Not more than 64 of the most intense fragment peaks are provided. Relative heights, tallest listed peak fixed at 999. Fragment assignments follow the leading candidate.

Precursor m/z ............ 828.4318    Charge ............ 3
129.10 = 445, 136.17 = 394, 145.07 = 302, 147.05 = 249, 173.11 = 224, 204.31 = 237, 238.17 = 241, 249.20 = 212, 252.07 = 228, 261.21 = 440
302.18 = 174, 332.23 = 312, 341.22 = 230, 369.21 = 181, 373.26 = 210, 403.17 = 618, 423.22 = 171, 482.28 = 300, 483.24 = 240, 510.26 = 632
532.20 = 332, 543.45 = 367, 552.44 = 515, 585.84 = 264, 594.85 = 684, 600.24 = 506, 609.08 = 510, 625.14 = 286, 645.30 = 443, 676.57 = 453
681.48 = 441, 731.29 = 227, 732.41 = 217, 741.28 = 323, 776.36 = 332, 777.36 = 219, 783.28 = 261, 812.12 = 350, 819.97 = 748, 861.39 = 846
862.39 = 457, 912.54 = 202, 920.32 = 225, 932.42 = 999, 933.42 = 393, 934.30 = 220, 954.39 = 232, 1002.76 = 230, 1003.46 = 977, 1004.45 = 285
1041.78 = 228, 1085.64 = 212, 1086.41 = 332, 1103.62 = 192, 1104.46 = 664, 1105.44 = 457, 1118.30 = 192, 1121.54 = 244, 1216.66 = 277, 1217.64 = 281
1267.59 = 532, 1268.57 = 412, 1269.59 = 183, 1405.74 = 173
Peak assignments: 147.05 (y1 +K); 261.21 (y3 +GG); 332.23 (y4 +A); 403.17 (y5 +A); 532.20 (y6 +E); 645.30 (y7 +I); 861.39 (y9 +SE); 932.42 (y10 +A); 1003.46 (y11 +A); 1104.46 (y12 +T); 1267.59 (y13 +Y); 173.11 (b2 +TA); 302.18 (b3 +E); 373.26 (b4 +A); 510.26 (b5 +H); 1103.62 (b11); 552.44 (b11^2); 1216.66 (b12 +I); 609.08 (b12^2); 776.36 (b15^2 +YTA); 812.12 (b16^2 +A); 920.32 (b18^2 +SE); 129.10 (y1-H2O); 681.48 (b13-H2O^2); 145.07 (a2); 741.28 (y15^2 or b14^2); 136.17 (imm(Y)); 862.39 (y9 iso1); 933.42 (y10 iso1); 1004.45 (y11 iso1); 1105.44 (y12 iso1); 1268.57 (y13 iso1)
Match: TAEAHPKLPGTIYTAASEIEAAGGK
ID confidence: confident
Elemental formula: C109H175N29O37; Monoisotopic mass: 2482.2704 Da; Error: +1.3 ppm; Matched intensity: 61%; Protein match: Hydroxysteroid dehydrogenase-like protein 2 (hsdl2, Q6PAY8); Protein positions: 43-67; Order taken from the database: T1-A2, P6-T11, S17-E18

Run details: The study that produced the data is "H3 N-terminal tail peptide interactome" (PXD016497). Species: Xenopus laevis. Conditions of this sample: material: egg extract; extract: biotinylated H3.3 N-terminal tail peptide pull-down, streptavidin beads. Protease: trypsin. Instrument: Orbitrap Fusion; fragmentation: HCD. Fragment m/z values are accurate only to about 0.5.